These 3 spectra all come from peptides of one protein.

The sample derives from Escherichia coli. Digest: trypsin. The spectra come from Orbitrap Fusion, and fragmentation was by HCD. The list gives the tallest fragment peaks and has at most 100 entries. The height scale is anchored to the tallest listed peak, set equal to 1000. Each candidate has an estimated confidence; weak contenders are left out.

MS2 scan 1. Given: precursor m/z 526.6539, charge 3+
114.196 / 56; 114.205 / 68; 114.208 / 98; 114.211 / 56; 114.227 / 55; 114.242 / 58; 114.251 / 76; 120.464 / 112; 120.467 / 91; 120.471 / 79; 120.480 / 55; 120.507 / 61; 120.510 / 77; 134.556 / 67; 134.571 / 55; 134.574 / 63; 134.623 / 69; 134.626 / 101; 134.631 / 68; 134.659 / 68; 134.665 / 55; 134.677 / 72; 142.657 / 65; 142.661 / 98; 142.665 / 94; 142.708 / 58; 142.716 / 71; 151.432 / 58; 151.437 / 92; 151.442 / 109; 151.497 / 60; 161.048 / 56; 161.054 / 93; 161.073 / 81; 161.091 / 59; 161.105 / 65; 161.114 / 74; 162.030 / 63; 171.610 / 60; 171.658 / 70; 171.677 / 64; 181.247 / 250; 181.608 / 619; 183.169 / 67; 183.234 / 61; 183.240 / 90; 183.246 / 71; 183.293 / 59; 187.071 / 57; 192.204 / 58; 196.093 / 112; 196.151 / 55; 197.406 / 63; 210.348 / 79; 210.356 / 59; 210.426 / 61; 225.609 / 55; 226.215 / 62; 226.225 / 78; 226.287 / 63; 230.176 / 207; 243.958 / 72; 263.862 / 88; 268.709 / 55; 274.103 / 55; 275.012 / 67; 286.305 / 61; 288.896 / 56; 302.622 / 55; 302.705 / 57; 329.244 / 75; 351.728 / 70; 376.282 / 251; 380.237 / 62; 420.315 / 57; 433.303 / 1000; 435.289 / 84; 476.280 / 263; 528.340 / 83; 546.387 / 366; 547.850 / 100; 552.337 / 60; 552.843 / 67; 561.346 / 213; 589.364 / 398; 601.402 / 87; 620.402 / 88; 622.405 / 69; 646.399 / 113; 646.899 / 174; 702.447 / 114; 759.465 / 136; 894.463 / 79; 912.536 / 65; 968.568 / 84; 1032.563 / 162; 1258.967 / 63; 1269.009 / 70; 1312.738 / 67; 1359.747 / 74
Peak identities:
y2: 433.303
b3: 589.364
y3: 546.387
b2: 476.280
y1: 376.282
b8: 1032.563
b5: 759.465
b4: 702.447
b8-CH4SO: 968.568
b1: 329.244
Interpretation: (tmt)-VM(ox)LLGSGELGK(tmt)
Confidence: 99%

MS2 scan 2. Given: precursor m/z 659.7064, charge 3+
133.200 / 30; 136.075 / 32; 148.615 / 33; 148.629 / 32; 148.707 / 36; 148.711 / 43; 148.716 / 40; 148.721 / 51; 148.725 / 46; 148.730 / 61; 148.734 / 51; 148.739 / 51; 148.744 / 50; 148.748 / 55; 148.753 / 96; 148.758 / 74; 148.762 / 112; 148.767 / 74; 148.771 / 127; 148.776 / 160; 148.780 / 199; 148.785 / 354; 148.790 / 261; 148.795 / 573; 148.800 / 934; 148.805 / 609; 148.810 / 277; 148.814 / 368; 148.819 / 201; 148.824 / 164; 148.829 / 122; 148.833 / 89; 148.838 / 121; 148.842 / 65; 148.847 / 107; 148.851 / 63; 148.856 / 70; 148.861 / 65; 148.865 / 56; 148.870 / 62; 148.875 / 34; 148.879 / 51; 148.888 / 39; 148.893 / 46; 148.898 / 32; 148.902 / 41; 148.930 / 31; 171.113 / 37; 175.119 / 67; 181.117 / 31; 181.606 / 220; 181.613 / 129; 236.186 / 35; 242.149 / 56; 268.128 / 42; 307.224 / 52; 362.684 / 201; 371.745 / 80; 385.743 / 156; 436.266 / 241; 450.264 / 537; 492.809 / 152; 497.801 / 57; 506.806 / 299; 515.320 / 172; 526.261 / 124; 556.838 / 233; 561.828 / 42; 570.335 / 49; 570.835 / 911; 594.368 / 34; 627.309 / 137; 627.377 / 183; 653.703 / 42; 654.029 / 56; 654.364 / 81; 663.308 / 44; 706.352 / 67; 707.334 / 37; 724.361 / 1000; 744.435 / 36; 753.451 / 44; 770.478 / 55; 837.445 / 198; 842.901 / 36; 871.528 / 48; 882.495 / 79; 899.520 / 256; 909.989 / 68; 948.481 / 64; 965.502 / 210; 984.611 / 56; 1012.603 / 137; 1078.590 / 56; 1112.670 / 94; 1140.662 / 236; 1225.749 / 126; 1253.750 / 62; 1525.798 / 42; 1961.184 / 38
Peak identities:
y6: 724.361
b8++: 570.835
b6++: 450.264
b7++: 506.806
b6: 899.520
b8: 1140.662
y8: 965.502
y6++: 362.684
y7: 837.445
b9++: 627.377
b5++: 385.743
y5: 627.309
b7: 1012.603
a9: 1225.749
y4: 526.261
a8: 1112.670
precursor-NH3+++ iso1: 654.364
b6-NH3: 882.495
y1: 175.119
y6-H2O: 706.352
y8-NH3: 948.481
b9: 1253.750
b7-H2O++: 497.801
a7: 984.611
precursor-NH3+++: 654.029
y9: 1078.590
b5: 770.478
a6: 871.528
b5-NH3: 753.451
b8-H2O++: 561.828
precursor-H2O+++: 653.703
y6-NH3: 707.334
immonium Y: 136.075
Interpretation: (tmt)-RLAAEELQLPTSTYR
Confidence: 99%

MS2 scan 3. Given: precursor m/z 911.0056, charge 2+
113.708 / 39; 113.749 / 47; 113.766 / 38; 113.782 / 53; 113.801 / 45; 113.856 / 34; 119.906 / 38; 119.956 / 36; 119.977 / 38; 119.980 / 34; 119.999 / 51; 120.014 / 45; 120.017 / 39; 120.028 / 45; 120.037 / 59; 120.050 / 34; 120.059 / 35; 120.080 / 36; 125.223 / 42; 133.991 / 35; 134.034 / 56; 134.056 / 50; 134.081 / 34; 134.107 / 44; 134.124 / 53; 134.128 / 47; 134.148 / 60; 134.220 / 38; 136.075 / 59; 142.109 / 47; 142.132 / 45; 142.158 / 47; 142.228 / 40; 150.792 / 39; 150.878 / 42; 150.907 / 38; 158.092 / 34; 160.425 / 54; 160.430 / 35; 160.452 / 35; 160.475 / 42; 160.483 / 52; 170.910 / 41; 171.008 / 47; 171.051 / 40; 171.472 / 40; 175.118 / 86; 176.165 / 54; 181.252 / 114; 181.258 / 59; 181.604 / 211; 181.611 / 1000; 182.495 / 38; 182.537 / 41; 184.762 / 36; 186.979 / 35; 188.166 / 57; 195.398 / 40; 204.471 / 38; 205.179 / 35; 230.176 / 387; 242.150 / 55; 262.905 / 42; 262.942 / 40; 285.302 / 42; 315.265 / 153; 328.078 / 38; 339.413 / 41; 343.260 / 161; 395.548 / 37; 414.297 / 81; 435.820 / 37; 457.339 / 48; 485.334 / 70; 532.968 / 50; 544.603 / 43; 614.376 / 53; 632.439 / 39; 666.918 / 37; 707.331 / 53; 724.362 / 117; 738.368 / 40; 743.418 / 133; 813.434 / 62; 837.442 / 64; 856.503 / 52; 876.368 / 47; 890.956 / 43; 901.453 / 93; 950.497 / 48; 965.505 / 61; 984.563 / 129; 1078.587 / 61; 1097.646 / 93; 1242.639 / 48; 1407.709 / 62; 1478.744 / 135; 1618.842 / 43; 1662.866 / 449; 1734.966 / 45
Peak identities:
b1: 343.260
a1: 315.265
y13: 1478.744
b5: 743.418
b7: 984.563
y6: 724.362
b8: 1097.646
y1: 175.118
b2: 414.297
b3: 485.334
y7: 837.442
y12: 1407.709
y8: 965.505
y9: 1078.587
immonium Y: 136.075
b4: 614.376
y6-NH3: 707.331
b6: 856.503
a3: 457.339
y1-NH3: 158.092
Interpretation: (tmt)-LAAEELQLPTSTYR
Confidence: 99%

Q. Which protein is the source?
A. Formate-dependent phosphoribosylglycinamide formyltransferase (purT, Q8XCJ9).

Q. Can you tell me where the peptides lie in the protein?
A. VMLLGSGELGK (15-25), RLAAEELQLPTSTYR (119-133), LAAEELQLPTSTYR (120-133).

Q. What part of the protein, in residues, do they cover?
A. Residue count: 26 covered of 392 total (7%).